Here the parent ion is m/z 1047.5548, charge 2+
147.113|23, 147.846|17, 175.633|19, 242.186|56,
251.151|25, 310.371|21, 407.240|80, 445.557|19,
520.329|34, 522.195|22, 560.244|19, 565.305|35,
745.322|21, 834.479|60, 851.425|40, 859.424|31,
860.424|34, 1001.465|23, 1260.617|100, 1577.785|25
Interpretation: [+57.0215]-VIHLSNLPHSGYSDSAVLK, probability 30%; alternatively VIH[+57.0215]LSNLPHSGYSDSAVLK, probability 5%
Positional isomers that this scan does not fully resolve.
Measured neutral mass: 2093.095 Da
Labelled peaks under the best match: 147.113 (y1) | 242.186 (a2) | 251.151 (int IH) | 407.240 (b3) | 520.329 (b4) | 834.479 (b7) | 859.424 (b16-H2O^2+) | 1260.617 (y12) | 1577.785 (b14)

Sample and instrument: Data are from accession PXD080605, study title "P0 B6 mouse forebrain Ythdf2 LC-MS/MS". The sample is from Mus musculus. The study identifies proteins that interact with the m6A reader Ythdf2 in newborn (P0) mouse forebrain, and asks how m6A loss changes these interactions. Forebrain lysates from Mettl14 Nestin-Cre conditional knockout and wild-type mice were immunoprecipitated with an anti-Ythdf2 antibody or with control IgG, and the bound proteins were analysed by LC-MS/MS. Forebrain lysate co-immunoprecipitated with Ythdf2 antibody or IgG on Protein A/G Dynabeads; SDS-PAGE, in-gel reduction, alkylation and trypsin/Lys-C digestion; C18 cleanup; nanoLC (PepMap C18, 50 cm) on a Q Exactive Plus. Digested with trypsin. Acquisition details: instrument Q Exactive Plus, fragmentation HCD.